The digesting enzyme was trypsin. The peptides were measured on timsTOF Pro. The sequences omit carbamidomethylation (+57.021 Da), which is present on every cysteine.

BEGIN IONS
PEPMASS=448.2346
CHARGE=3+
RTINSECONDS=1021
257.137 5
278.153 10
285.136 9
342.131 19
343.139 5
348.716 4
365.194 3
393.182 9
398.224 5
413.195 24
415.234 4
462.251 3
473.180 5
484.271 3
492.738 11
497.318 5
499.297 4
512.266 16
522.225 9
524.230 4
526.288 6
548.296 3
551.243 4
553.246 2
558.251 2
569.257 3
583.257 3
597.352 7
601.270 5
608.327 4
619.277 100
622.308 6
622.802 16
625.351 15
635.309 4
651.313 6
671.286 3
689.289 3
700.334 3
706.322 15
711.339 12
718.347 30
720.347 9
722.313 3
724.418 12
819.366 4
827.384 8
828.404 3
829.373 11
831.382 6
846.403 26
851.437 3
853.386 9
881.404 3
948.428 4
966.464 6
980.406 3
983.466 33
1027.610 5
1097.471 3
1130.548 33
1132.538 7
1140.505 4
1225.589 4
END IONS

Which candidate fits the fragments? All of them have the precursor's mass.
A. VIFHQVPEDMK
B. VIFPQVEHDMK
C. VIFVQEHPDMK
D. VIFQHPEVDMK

Select A (VIFHQVPEDMK).

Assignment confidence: very high, 99%
Peaks accounted for: y2 at 278.15, int FH at 285.14, int PED at 342.13, int HQV at 365.19, y3 at 393.18, int FHQ at 413.20, int HQVP at 462.25, int FHQV at 512.27, y4 at 522.23, a5 at 597.35, y5-H2O at 601.27, b5-NH3 at 608.33, y5 at 619.28, y10++ at 622.31, b5 at 625.35, y6-H2O at 700.33, y6 at 718.35, b6 at 724.42, y7-H2O at 828.40, y7-NH3 at 829.37, y7 at 846.40, y8 at 983.47, y9 at 1130.55